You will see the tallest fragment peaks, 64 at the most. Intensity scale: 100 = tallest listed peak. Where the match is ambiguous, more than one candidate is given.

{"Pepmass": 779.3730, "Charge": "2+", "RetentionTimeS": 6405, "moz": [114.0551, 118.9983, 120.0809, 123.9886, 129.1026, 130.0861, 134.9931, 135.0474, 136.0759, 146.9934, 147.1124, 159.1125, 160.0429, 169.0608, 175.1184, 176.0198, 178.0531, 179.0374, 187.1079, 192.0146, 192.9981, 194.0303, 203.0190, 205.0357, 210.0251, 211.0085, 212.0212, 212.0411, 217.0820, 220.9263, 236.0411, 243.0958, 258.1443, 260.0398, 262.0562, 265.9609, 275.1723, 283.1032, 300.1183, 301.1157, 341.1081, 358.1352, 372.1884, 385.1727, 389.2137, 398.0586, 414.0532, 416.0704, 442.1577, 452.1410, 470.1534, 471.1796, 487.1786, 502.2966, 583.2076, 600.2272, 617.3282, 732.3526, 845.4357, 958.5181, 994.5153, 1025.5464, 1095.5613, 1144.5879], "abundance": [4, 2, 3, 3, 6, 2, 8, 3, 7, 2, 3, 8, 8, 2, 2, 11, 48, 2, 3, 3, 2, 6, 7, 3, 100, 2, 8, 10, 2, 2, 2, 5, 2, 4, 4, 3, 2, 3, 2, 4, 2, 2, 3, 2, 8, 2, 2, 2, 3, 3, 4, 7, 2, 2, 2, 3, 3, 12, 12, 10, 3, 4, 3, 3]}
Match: [+42.0106]-AEGNGELLDDINQK (prob. 0.99)
Elemental formula: C64H104N18O27 | Calculated mass: 1556.7318 Da | Matched intensity: 25% | Backbone bonds with an ion: 13 of 13 | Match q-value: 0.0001 | Precursor neutral mass: 1556.731 Da | Residues the ladder does not order: none
What each peak is: b1 = 114.06, y1-H2O = 129.10, y1-NH3 = 130.09, y1 = 147.11, b2 = 243.10, y2-NH3 = 258.14, y2 = 275.17, internal-EGN-H2O = 283.10, b3 = 300.12, internal-EGN = 301.12, internal-EGNG = 358.14, y3-NH3 = 372.19, y3 = 389.21, b5 = 471.18, y4 = 502.30, b6-NH3 = 583.21, b6 = 600.23, y5 = 617.33, y6 = 732.35, y7 = 845.44, y8 = 958.52, y10 = 1144.59

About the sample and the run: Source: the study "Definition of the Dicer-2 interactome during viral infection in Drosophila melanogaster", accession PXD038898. Sample organism: Drosophila melanogaster. Sample conditions: material: whole adult flies; extract: anti-GFP immunoprecipitate. Protease used: trypsin. Instrument used: Q Exactive.